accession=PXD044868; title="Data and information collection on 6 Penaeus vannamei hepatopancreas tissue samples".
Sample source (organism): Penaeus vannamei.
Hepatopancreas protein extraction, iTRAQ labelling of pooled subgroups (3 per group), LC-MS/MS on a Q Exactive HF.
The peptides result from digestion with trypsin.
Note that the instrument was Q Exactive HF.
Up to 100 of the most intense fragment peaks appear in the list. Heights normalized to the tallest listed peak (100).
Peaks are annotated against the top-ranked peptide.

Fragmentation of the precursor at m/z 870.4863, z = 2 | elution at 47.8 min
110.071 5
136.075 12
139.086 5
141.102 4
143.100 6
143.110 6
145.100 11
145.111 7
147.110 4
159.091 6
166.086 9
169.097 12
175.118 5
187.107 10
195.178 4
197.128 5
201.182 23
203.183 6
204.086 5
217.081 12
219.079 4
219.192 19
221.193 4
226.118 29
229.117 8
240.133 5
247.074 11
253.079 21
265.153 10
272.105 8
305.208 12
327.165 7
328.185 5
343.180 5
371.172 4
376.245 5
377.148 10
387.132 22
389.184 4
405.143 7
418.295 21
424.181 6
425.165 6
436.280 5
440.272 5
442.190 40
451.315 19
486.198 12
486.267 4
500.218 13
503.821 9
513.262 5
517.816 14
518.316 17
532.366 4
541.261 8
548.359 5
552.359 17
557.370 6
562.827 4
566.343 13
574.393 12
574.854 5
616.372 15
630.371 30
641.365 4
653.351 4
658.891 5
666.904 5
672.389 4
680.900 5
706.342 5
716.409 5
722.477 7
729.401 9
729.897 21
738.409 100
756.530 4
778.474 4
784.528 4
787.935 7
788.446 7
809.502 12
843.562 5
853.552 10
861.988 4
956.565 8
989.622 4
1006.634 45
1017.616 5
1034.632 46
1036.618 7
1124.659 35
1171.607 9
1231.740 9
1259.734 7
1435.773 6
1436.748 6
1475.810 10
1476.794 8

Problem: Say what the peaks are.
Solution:
y1 166.086
y2 265.153
y6 706.342
b1 418.295
b2 574.393
b4 784.528
b6 1034.632
b6^2+ 517.816
b7^2+ 566.343
b8 1259.734
b8^2+ 630.371
b9^2+ 680.900
b10 1475.810
b10^2+ 738.409
b11^2+ 787.935
b2-NH3 557.370
b5-H2O 853.552
b9-NH3^2+ 672.389
b10-H2O^2+ 729.401
b10-NH3^2+ 729.897
a6 1006.634
a8 1231.740
internal-PQT 327.165
internal-PQTD 442.190
internal-PQTDV 541.261
Y immonium 136.075
b6^2+ isotope 518.316

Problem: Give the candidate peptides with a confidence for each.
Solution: [iTRAQ8plex]-LRPLSYPQTDVF
Estimated confidence: 99%
Other candidates: n/a